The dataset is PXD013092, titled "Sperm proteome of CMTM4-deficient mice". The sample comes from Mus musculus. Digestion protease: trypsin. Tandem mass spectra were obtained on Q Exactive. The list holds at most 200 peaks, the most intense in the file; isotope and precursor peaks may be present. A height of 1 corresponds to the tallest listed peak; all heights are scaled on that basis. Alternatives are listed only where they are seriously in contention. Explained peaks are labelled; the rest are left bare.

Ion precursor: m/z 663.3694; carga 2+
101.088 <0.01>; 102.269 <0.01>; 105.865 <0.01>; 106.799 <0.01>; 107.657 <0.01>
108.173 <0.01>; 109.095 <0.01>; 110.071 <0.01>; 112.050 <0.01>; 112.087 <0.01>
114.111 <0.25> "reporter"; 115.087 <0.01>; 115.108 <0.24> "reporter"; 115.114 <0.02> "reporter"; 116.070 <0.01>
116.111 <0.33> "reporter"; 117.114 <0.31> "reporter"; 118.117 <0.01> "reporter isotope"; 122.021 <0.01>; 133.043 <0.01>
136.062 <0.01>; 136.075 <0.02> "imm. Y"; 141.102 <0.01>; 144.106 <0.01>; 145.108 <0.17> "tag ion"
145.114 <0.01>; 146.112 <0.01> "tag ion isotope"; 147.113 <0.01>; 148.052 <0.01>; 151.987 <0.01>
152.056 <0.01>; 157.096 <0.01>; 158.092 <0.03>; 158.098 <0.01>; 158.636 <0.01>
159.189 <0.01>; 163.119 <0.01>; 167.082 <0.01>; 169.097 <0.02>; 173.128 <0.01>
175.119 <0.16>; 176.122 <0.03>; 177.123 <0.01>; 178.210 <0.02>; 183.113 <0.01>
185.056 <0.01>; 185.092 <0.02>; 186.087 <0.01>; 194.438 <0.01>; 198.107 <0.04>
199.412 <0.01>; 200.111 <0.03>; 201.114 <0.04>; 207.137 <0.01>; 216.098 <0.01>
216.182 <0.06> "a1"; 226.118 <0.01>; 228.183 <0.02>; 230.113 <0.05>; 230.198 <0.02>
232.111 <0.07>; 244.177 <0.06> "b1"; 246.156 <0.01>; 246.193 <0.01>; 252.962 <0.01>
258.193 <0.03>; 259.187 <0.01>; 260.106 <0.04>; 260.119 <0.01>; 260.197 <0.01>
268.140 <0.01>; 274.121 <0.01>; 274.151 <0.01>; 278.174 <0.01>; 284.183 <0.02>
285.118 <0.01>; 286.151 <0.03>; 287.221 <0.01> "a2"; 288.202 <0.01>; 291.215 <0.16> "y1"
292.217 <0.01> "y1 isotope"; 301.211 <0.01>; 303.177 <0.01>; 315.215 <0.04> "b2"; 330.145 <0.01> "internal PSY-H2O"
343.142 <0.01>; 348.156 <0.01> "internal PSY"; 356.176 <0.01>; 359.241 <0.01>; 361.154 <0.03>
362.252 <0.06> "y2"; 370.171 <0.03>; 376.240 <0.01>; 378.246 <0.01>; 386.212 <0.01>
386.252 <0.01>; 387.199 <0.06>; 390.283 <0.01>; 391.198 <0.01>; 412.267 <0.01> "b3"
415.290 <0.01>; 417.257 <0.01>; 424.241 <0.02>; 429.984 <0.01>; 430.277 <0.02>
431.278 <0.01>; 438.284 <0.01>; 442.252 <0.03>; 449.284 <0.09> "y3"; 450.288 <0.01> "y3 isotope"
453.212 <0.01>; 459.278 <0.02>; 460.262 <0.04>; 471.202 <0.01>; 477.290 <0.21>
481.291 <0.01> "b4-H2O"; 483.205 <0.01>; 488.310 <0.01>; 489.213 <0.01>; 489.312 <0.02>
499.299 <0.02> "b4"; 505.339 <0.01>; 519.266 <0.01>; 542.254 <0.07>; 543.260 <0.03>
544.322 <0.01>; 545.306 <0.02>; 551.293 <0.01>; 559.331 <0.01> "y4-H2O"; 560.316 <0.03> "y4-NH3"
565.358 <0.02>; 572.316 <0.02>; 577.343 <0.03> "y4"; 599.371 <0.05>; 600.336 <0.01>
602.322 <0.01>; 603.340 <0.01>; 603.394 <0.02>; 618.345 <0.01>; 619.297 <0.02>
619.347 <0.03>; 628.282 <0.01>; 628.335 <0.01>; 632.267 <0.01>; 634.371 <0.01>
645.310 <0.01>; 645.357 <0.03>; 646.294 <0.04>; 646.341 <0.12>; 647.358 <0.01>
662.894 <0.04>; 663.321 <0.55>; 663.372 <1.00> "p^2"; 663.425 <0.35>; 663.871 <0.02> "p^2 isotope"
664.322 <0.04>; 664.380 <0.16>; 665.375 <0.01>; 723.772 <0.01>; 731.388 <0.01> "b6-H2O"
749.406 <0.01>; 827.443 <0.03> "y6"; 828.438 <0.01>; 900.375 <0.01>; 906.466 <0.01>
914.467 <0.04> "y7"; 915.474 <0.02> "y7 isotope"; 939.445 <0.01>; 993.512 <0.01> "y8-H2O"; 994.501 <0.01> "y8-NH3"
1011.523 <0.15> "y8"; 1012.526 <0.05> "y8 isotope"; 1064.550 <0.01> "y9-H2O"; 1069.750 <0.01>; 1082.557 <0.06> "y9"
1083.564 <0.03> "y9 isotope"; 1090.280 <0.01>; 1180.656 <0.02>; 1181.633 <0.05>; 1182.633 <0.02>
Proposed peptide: (itraq4)-VAPSYSQSAK(itraq4) (0.99)
Elemental formula: C53[13C]6H96N14[15N]2O18
Calculated monoisotopic mass: 1324.7231 Da
Intensity explained: 49%
Bonds covered: 8 of 9
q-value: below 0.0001
Source protein: Lamin tail domain-containing protein 2 (Lmntd2, Q0VET5)
Order taken from the database: Y5-S6